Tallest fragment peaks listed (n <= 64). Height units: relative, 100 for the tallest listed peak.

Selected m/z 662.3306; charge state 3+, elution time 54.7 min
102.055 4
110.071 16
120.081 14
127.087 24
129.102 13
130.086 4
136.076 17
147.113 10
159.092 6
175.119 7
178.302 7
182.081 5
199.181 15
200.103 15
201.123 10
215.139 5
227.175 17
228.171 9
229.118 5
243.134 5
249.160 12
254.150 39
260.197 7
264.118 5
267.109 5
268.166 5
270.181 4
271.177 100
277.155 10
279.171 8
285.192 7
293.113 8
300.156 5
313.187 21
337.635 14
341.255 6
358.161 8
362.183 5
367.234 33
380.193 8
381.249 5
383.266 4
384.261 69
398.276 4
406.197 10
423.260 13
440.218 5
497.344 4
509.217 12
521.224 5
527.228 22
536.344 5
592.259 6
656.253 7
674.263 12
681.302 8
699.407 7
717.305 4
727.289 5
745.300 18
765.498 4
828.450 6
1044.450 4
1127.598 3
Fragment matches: 527.23 [b4] | 745.30 [b6] | 136.08 [Imm-Y] | 110.07 [Imm-H] | 337.64 [b5++] | 423.26 [y3] | 129.10 [y1-H2O] | 509.22 [b4-H2O] | 674.26 [b5] | 406.20 [int LEY] | 147.11 [y1] | 681.30 [b6-CH4SO] | 380.19 [b3] | 358.16 [int DLE] | 260.20 [y2] | 699.41 [y5] | 656.25 [b5-H2O] | 828.45 [y6] | 727.29 [b6-H2O] | 521.22 [int DLEY] | 362.18 [b3-H2O] | 267.11 [b2] | 300.16 [int LAD] | 440.22 [int YIY] | 536.34 [y4] | 264.12 [b4++] | 717.31 [a6] | 1044.45 [b9] | 130.09 [y1-NH3] | 102.06 [a1] | 1127.60 [y9]
Suggested sequence: EHLM(+15.99)M(+15.99)ALADLEYIYIK
Chance of being right: 99%
Theoretical neutral mass: 1983.9686 Da | Precursor mass error: +0.7 ppm | Intensity explained: 35% | Bonds covered: 13 of 15 | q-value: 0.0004 | Precursor neutral mass: 1983.970 Da | Order taken from the database: E1-H2, A8-D9

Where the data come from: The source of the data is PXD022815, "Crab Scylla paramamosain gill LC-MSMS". The sample derives from Scylla paramamosain. For digestion, trypsin was used. The measurements used Orbitrap Fusion Lumos as the mass spectrometer and HCD for fragmentation.